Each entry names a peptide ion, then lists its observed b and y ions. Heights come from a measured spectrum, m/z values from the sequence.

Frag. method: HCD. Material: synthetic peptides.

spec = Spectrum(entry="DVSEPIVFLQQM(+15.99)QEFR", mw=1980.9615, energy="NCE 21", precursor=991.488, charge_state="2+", ms2=[
    (215.103, 12, "b2"),
    (322.187, 11, "y2"),
    (431.177, 13, "b4"),
    (579.289, 16, "y4"),
    (641.314, 16, "b6"),
    (726.324, 11, "y5"),
    (740.383, 27, "b7"),
    (776.403, 100, "y12^2"),
    (854.383, 22, "y6"),
    (884.440, 32, "y14^2"),
    (887.451, 15, "b8"),
    (1095.525, 33, "y8"),
    (1242.594, 72, "y9"),
    (1341.662, 33, "y10"),
    (1551.799, 19, "y12")
])

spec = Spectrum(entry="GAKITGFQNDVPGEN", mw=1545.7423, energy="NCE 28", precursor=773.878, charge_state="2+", ms2=[
    (129.066, 1, "b2"),
    (133.061, 5, "y1"),
    (257.161, 1, "b3"),
    (262.103, 3, "y2"),
    (319.125, 4, "y3"),
    (370.245, 4, "b4"),
    (402.224, 1, "b8^2"),
    (416.178, 100, "y4"),
    (471.293, 4, "b5"),
    (515.246, 3, "y5"),
    (516.759, 1, "b10^2"),
    (528.314, 1, "b6"),
    (566.293, 1, "b11^2"),
    (675.382, 4, "b7"),
    (707.852, 1, "b14^2"),
    (744.316, 1, "y7"),
    (803.441, 2, "b8"),
    (917.484, 2, "b9"),
    (1032.511, 7, "b10"),
    (1131.579, 24, "b11"),
    (1285.654, 1, "b13"),
    (1414.696, 1, "b14")
])

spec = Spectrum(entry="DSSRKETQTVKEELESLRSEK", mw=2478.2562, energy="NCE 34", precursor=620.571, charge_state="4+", ms2=[
    (147.113, 100, "y1"),
    (203.066, 14, "b2"),
    (276.155, 8, "y2"),
    (352.172, 15, "b6^2"),
    (360.206, 30, "y6^2"),
    (363.187, 16, "y3"),
    (402.696, 5, "b7^2"),
    (424.727, 14, "y7^2"),
    (446.199, 13, "b4"),
    (449.909, 9, "y11^3"),
    (466.725, 7, "b8^2"),
    (481.269, 21, "y8^2"),
    (506.918, 10, "b13^3"),
    (517.249, 13, "b9^2"),
    (519.289, 14, "y4"),
    (544.613, 7, "b14^3"),
    (545.791, 16, "y9^2"),
    (559.300, 9, "y14^3"),
    (566.783, 22, "b10^2"),
    (574.294, 17, "b5"),
    (610.312, 35, "y10^2"),
    (630.831, 21, "b11^2"),
    (632.373, 21, "y5"),
    (674.359, 75, "y11^2"),
    (695.352, 23, "b12^2"),
    (703.337, 18, "b6"),
    (719.405, 87, "y6"),
    (723.894, 34, "y12^2"),
    (759.873, 41, "b13^2"),
    (774.417, 30, "y13^2"),
    (778.391, 46, "b20^3"),
    (804.385, 10, "b7"),
    (848.447, 73, "y7"),
    (924.453, 9, "b16^2"),
    (932.443, 13, "b8"),
    (961.531, 24, "y8"),
    (1033.491, 11, "b9"),
    (1090.574, 20, "y9"),
    (1132.559, 16, "b10"),
    (1219.616, 19, "y10")
])

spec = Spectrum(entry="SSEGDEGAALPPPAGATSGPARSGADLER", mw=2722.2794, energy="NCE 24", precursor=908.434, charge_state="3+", ms2=[
    (175.119, 1, "y1"),
    (417.246, 1, "y3"),
    (476.162, 1, "b5"),
    (603.310, 1, "y5"),
    (605.205, 1, "b6"),
    (662.226, 1, "b7"),
    (722.861, 1, "y15^2"),
    (733.263, 3, "b8"),
    (804.301, 5, "b9"),
    (806.906, 2, "y17^2"),
    (855.432, 4, "y18^2"),
    (903.958, 100, "y19^2"),
    (917.385, 10, "b10"),
    (960.500, 12, "y20^2"),
    (996.019, 11, "y21^2"),
    (1014.437, 1, "b11"),
    (1031.537, 3, "y22^2"),
    (1060.048, 4, "y23^2"),
    (1124.569, 1, "y24^2"),
    (1182.083, 1, "y25^2")
])

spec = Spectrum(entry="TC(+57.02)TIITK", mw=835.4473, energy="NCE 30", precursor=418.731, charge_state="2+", ms2=[
    (147.113, 85, "y1"),
    (248.160, 79, "y2"),
    (262.086, 40, "b2"),
    (361.245, 43, "y3"),
    (363.133, 22, "b3"),
    (368.207, 23, "y6^2"),
    (474.329, 29, "y4"),
    (575.376, 100, "y5"),
    (735.407, 35, "y6")
])

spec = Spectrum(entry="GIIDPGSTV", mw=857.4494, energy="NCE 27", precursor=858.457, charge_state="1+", ms2=[
    (171.113, 3, "b2"),
    (219.134, 1, "y2"),
    (284.197, 2, "b3"),
    (306.166, 1, "y3"),
    (363.187, 1, "y4"),
    (399.224, 4, "b4"),
    (460.240, 100, "y5"),
    (496.277, 3, "b5"),
    (553.298, 4, "b6"),
    (575.267, 23, "y6"),
    (640.330, 11, "b7"),
    (688.351, 2, "y7"),
    (741.378, 10, "b8"),
    (801.435, 1, "y8")
])

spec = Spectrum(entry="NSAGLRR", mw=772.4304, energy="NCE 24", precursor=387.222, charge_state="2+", ms2=[
    (175.119, 100, "y1"),
    (202.082, 68, "b2"),
    (273.119, 21, "b3"),
    (286.685, 57, "y5^2"),
    (330.201, 59, "y6^2"),
    (501.326, 27, "y4"),
    (572.363, 46, "y5"),
    (599.326, 48, "b6")
])

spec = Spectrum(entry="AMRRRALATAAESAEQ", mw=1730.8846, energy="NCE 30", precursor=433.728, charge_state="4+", ms2=[
    (147.076, 100, "y1"),
    (276.119, 3, "y2"),
    (343.203, 2, "b9^3"),
    (366.882, 12, "b10^3"),
    (390.561, 18, "b11^3"),
    (428.258, 14, "b7^2"),
    (433.575, 90, "b12^3"),
    (462.586, 31, "b13^3"),
    (486.265, 6, "b14^3"),
    (514.301, 4, "b9^2"),
    (515.287, 2, "b4"),
    (529.279, 4, "b15^3"),
    (549.819, 35, "b10^2"),
    (585.338, 60, "b11^2"),
    (649.859, 60, "b12^2"),
    (671.388, 7, "b5"),
    (693.375, 19, "b13^2"),
    (728.894, 37, "b14^2")
])

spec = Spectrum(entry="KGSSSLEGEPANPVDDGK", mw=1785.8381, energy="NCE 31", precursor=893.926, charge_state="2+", ms2=[
    (147.113, 10, "y1"),
    (186.124, 10, "b2"),
    (204.134, 50, "y2"),
    (273.156, 3, "b3"),
    (319.161, 47, "y3"),
    (434.188, 46, "y4"),
    (447.220, 5, "b5"),
    (533.257, 5, "y5"),
    (560.304, 19, "b6"),
    (579.275, 3, "b12^2"),
    (630.309, 100, "y6"),
    (689.346, 27, "b7"),
    (744.352, 21, "y7"),
    (746.368, 8, "b8"),
    (815.389, 4, "y8"),
    (875.411, 72, "b9"),
    (912.442, 87, "y9"),
    (1043.500, 18, "b11"),
    (1098.506, 29, "y11"),
    (1157.543, 51, "b12"),
    (1227.549, 20, "y12"),
    (1353.664, 11, "b14"),
    (1468.691, 5, "b15"),
    (1583.718, 11, "b16")
])

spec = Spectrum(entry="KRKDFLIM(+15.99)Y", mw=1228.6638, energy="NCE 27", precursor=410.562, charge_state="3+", ms2=[
    (143.105, 1, "b2^2"),
    (182.081, 39, "y1"),
    (207.153, 1, "b3^2"),
    (264.666, 4, "b4^2"),
    (285.203, 1, "b2"),
    (329.117, 5, "y2"),
    (338.200, 1, "b5^2"),
    (394.742, 22, "b6^2"),
    (413.298, 1, "b3"),
    (442.201, 1, "y3"),
    (451.285, 100, "b7^2"),
    (524.802, 34, "b8^2"),
    (528.325, 1, "b4"),
    (675.394, 2, "b5"),
    (788.478, 5, "b6"),
    (901.562, 1, "b7")
])

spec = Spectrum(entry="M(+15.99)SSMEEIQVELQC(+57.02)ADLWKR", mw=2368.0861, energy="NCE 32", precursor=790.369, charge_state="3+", ms2=[
    (175.119, 54, "y1"),
    (235.075, 71, "b2"),
    (303.214, 18, "y2"),
    (322.107, 24, "b3"),
    (489.293, 23, "y3"),
    (582.190, 13, "b5"),
    (595.311, 11, "y9^2"),
    (602.377, 37, "y4"),
    (659.832, 20, "y10^2"),
    (709.366, 18, "y11^2"),
    (711.232, 21, "b6"),
    (773.396, 17, "y12^2"),
    (788.441, 28, "y6"),
    (824.316, 11, "b7"),
    (829.938, 26, "y13^2"),
    (894.459, 15, "y14^2"),
    (948.472, 100, "y7"),
    (958.980, 28, "y15^2"),
    (1024.501, 18, "y16^2"),
    (1076.531, 80, "y8"),
    (1111.533, 15, "y18^2"),
    (1189.615, 65, "y9"),
    (1318.657, 85, "y10"),
    (1417.726, 36, "y11"),
    (1545.784, 20, "y12")
])

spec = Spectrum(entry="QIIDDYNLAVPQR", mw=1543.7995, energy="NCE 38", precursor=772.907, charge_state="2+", ms2=[
    (175.119, 28, "y1"),
    (242.150, 19, "b2"),
    (303.178, 3, "y2"),
    (342.214, 1, "y6^2"),
    (355.234, 3, "b3"),
    (400.230, 100, "y3"),
    (470.261, 1, "b4"),
    (499.299, 23, "y4"),
    (570.336, 30, "y5"),
    (683.420, 17, "y6"),
    (797.463, 22, "y7"),
    (960.526, 34, "y8"),
    (1075.553, 22, "y9"),
    (1190.580, 31, "y10"),
    (1303.664, 34, "y11"),
    (1416.748, 1, "y12")
])

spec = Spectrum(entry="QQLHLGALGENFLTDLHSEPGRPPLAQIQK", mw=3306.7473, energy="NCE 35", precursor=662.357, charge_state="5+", ms2=[
    (147.113, 77, "y1"),
    (257.124, 18, "b2"),
    (275.171, 39, "y2"),
    (310.679, 9, "b5^2"),
    (339.190, 9, "b6^2"),
    (370.208, 18, "b3"),
    (374.709, 10, "b7^2"),
    (388.255, 21, "y3"),
    (507.267, 34, "b4"),
    (519.955, 28, "y14^3"),
    (557.649, 34, "y15^3"),
    (581.304, 13, "b11^2"),
    (587.351, 14, "y5"),
    (602.862, 74, "y11^2"),
    (620.352, 34, "b5"),
    (629.674, 29, "y17^3"),
    (667.369, 35, "y18^3"),
    (667.383, 35, "y12^2"),
    (677.373, 21, "b6"),
    (710.899, 100, "y13^2"),
    (716.392, 13, "y19^3"),
    (748.410, 70, "b7"),
    (754.406, 10, "y20^3"),
    (779.428, 66, "y14^2"),
    (797.420, 8, "y21^3"),
    (835.970, 18, "y15^2"),
    (861.494, 15, "b8"),
    (893.484, 21, "y16^2"),
    (894.541, 53, "y8"),
    (918.516, 16, "b9"),
    (944.008, 54, "y17^2"),
    (1000.550, 27, "y18^2"),
    (1047.558, 13, "b10"),
    (1204.716, 72, "y11"),
    (1333.759, 16, "y12"),
    (1420.791, 35, "y13"),
    (1421.754, 23, "b13")
])

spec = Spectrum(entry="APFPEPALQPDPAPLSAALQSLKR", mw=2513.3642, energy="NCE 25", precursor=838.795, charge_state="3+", ms2=[
    (169.097, 21, "b2"),
    (175.119, 8, "y1"),
    (303.214, 3, "y2"),
    (316.166, 26, "b3"),
    (372.740, 3, "y6^2"),
    (408.259, 4, "y7^2"),
    (413.218, 4, "b4"),
    (416.298, 2, "y3"),
    (443.777, 2, "y8^2"),
    (487.293, 7, "y9^2"),
    (503.330, 8, "y4"),
    (542.261, 28, "b5"),
    (543.835, 1, "y10^2"),
    (592.362, 100, "y11^2"),
    (627.880, 2, "y12^2"),
    (631.389, 5, "y5"),
    (639.314, 1, "b6"),
    (676.406, 62, "y13^2"),
    (710.351, 8, "b7"),
    (744.473, 9, "y6"),
    (782.446, 46, "y15^2"),
    (823.435, 13, "b8"),
    (846.476, 9, "y16^2"),
    (886.547, 7, "y8"),
    (903.018, 6, "y17^2"),
    (938.536, 2, "y18^2"),
    (951.493, 28, "b9"),
    (973.579, 12, "y9"),
    (987.063, 33, "y19^2"),
    (1051.584, 3, "y20^2"),
    (1086.663, 3, "y10"),
    (1100.110, 25, "y21^2"),
    (1163.573, 22, "b11"),
    (1173.644, 7, "y22^2"),
    (1183.716, 26, "y11"),
    (1254.753, 2, "y12"),
    (1331.663, 20, "b13"),
    (1351.806, 7, "y13"),
    (1563.885, 2, "y15")
])